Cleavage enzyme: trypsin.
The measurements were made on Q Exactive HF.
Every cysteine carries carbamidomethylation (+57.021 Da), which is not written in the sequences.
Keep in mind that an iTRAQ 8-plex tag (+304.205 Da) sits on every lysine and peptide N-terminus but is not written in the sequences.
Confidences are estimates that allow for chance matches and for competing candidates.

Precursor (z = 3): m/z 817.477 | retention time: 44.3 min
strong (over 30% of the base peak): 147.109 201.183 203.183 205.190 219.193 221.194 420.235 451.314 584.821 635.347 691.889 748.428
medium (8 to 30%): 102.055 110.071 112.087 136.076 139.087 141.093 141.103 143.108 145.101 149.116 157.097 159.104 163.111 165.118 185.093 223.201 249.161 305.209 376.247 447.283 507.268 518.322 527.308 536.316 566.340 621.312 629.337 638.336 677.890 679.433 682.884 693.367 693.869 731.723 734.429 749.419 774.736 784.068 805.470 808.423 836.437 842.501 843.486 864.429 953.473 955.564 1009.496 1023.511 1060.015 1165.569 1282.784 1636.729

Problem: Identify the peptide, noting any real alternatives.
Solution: {"DSNKN(deam)TLIIYLDK": "almost certain"}

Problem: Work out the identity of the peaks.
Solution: imm. Y (136.076); whole tag (305.209); b(1) (420.235); y(1) (451.314); b(2) (507.268); b(4)^2 (527.308); y(2) (566.340); b(5)^2 (584.821); b(3) (621.312); b(6)^2 (635.347); y(3) (679.433); b(7)-H2O^2 (682.884); b(7)^2 (691.889); b(8)^2 (748.428); y(4) (842.501); y(5) (955.564); y(8) (1282.784)

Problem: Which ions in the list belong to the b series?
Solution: b1, b2, b3, b4, b5, b6, b7 and b8.

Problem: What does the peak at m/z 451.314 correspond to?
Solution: mz=451.314; ion=y(1); description=the last residue (K), charge 1+

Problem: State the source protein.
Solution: Complement C3 (C3, Q2UVX4, Bos taurus), residues 1436 to 1448; it is shared, with other genes numbering 11.